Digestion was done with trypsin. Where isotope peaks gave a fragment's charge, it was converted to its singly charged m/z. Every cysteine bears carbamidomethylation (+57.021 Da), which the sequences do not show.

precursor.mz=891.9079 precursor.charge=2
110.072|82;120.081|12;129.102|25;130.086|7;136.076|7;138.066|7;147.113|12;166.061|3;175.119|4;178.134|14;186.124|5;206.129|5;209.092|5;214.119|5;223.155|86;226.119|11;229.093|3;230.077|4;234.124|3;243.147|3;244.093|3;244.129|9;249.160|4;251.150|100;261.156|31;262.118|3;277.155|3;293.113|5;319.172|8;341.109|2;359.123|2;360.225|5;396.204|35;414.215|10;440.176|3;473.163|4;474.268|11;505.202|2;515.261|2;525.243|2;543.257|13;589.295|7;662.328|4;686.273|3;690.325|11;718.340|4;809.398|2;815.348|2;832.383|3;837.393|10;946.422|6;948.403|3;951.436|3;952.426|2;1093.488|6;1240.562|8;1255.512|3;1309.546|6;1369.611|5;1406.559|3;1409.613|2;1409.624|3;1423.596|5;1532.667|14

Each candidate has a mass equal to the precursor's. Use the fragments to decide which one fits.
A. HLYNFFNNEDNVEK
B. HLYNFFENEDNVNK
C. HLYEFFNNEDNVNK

Option: C; peptide: HLYEFFNNEDNVNK.

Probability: 0.99
Marked peaks: imm(H) 110.072 | imm(F) 120.081 | y1-H2O 129.102 | y1-NH3 130.086 | imm(Y) 136.076 | y1 147.113 | int. NV-CO 186.124 | int. NV 214.119 | a2 223.155 | int. NN 229.093 | int. DN 230.077 | int. FN-CO 234.124 | y2-H2O 243.147 | int. NE 244.093 | y2-NH3 244.129 | int. LY-CO 249.160 | b2 251.150 | y2 261.156 | int. FN 262.118 | int. LY 277.155 | int. YE 293.113 | y3 360.225 | b3-H2O 396.204 | b3 414.215 | int. NNED 473.163 | y4 474.268 | int. FNNE 505.202 | a4 515.261 | b4-H2O 525.243 | b4 543.257 | y5 589.295 | a5 662.328 | b5 690.325 | y6 718.340 | a6 809.398 | y7-NH3 815.348 | y7 832.383 | b6 837.393 | y8 946.422 | b7 951.436 | y9 1093.488 | y10 1240.562 | b10 1309.546 | y11 1369.611 | b11-NH3 1406.559 | b11 1423.596 | y12 1532.667